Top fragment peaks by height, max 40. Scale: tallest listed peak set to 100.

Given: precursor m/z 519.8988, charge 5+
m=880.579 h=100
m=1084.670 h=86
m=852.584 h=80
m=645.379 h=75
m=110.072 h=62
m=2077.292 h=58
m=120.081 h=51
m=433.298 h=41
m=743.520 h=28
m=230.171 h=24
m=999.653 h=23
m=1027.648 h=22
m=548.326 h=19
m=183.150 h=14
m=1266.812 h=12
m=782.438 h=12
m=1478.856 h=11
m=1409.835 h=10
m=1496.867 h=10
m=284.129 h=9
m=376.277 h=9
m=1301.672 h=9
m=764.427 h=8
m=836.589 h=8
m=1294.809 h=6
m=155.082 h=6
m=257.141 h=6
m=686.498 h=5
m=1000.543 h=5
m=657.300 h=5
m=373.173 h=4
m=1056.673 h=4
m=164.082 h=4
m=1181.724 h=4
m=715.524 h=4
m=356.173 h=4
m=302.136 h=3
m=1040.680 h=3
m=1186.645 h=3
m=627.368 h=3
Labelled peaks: 110.072 -> Imm-H, 120.081 -> Imm-F, 155.082 -> GP internal, 230.171 -> intact tag, 302.136 -> N[Deamidated]SV internal, 356.173 -> AFH internal, 373.173 -> N[Deamidated]SVA internal, 376.277 -> y1, 433.298 -> y2, 548.326 -> y3, 627.368 -> y4-H2O, 645.379 -> y4, 686.498 -> b2, 715.524 -> a3, 743.520 -> b3, 764.427 -> y5-H2O, 782.438 -> y5, 852.584 -> a4, 880.579 -> b4, 999.653 -> a5, 1000.543 -> y7, 1027.648 -> b5, 1056.673 -> a6, 1084.670 -> b6, 1181.724 -> b7, 1186.645 -> y9, 1266.812 -> a8, 1294.809 -> b8, 1301.672 -> y10, 1409.835 -> b9, 1478.856 -> b10-H2O, 1496.867 -> b10
Matches:
- [TMT6plex]-VK[TMT6plex]GHFGPIN[Deamidated]SVAFHPDGK[TMT6plex], probability 99%
Modifications: a TMT 6/10/11-plex tag on the N-terminus, a TMT 6/10/11-plex tag on K2, deamidation on N9 and a TMT 6/10/11-plex tag on K18
Chemical formula: C112[13C]12H190N27[15N]3O30
Mass error: -0.1 ppm
Matched intensity: 87%
Bonds covered: 15 of 17
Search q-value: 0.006
Protein's organism: Homo sapiens
Neutral mass: 2594.458 Da
Stretches of unproven order: V1-K2, A12-F13

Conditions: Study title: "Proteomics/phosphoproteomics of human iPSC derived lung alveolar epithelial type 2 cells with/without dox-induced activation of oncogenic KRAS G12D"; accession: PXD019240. Sample: Homo sapiens. The protein sample was treated with trypsin for digestion. The spectra were recorded on Q Exactive HF-X. Fragment peaks have been charge-reduced to 1+ wherever their charge could be determined.